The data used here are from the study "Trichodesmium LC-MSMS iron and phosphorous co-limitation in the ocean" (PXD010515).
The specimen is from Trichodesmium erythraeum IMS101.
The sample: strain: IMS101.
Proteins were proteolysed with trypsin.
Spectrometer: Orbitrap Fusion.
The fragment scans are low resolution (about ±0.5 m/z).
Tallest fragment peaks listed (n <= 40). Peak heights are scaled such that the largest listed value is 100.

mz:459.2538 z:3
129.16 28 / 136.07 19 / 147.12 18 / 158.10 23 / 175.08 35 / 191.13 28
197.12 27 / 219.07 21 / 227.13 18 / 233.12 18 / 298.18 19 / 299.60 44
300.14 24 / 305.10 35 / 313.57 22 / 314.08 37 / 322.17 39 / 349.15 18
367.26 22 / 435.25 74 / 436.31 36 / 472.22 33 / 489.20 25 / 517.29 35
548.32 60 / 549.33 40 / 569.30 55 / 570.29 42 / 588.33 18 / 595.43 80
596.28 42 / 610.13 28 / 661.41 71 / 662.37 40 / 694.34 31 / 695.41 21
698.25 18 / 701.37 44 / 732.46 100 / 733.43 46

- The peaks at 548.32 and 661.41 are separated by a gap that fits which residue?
  The residue mass of leucine or isoleucine (L/I) is 113.08, which matches the gap of 113.09.

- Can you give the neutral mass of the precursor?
  The value is 1374.740 Da, the product of (m/z − 1.00728) and 3.

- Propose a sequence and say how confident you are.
  QQYSHALLLFR - confident

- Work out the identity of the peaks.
  - y1, 175.08
- y2, 322.17
- y3, 435.25
- y4, 548.32
- y5, 661.41
- y6, 732.46
- b2²⁺, 129.16
- y1-NH3, 158.10
- b4-H2O, 489.20
- b6-NH3, 698.25
- b6-H2O²⁺, 349.15
- imm(Y), 136.07
- y5 iso1, 662.37
- y6 iso1, 733.43

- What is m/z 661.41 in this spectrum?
  m/z 661.41 is labelled y5, which refers to the last 5 residues (LLLFR), charge 1+.

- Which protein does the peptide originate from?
  DNA mismatch repair protein MutS (mutS, Q10YG4), residues 50 to 60.